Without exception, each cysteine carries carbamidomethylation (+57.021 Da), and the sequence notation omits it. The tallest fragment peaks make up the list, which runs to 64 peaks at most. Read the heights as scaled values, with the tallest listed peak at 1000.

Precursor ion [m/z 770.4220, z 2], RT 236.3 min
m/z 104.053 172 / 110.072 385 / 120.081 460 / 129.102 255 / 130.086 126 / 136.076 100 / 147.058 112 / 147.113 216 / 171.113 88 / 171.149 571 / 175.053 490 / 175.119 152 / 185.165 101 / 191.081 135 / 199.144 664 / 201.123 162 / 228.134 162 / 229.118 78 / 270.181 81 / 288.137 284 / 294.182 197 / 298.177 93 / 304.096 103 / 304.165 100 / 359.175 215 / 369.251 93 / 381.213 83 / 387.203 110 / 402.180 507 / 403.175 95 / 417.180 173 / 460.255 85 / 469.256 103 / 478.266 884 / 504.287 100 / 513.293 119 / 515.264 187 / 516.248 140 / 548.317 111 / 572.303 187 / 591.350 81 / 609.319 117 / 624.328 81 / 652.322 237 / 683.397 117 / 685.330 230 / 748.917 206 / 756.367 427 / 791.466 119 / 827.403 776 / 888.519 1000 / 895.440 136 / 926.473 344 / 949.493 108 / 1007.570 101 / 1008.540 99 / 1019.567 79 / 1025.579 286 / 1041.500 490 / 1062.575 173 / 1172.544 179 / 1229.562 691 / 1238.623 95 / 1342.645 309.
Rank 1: [Carbamyl]-MLNIHPSLLPSFK (near certain)
Modified residues: carbamylation on the N-terminus
Chemical formula: C71H114N18O18S
Calculated monoisotopic mass: 1538.8279 Da
Explained intensity: 49%
Bonds covered: 11 of 12
Source protein: Trifunctional purine biosynthetic protein adenosine-3 (GART, P22102)
Location: 911-923
Species: Homo sapiens
Fragment ions:
* 104.05 = imm(M)
* 110.07 = imm(H)
* 120.08 = imm(F)
* 129.10 = y1-18
* 130.09 = y1-17
* 147.06 = a1
* 147.11 = y1
* 175.05 = b1
* 201.12 = internal SL
* 228.13 = internal LN
* 288.14 = b2
* 294.18 = y2
* 298.18 = internal PSL
* 381.21 = y3
* 402.18 = b3
* 460.26 = y4-18
* 478.27 = y4
* 504.29 = y9-18(2+)
* 513.29 = y9(2+)
* 515.26 = b4
* 591.35 = y5
* 624.33 = a5
* 652.32 = b5
* 683.40 = y12(2+)
* 791.47 = y7
* 888.52 = y8
* 949.49 = b8
* 1007.57 = y9-18
* 1025.58 = y9
* 1062.58 = b9

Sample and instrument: The sample was taken from Homo sapiens. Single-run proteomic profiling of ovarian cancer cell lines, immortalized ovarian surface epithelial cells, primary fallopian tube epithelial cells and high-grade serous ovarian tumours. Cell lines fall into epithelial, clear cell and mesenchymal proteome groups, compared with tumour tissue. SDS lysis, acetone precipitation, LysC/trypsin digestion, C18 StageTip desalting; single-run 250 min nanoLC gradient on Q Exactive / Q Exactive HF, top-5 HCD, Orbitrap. The sample: material: cell line; strain: SNU119. The protease used was trypsin. The method of fragmentation was HCD.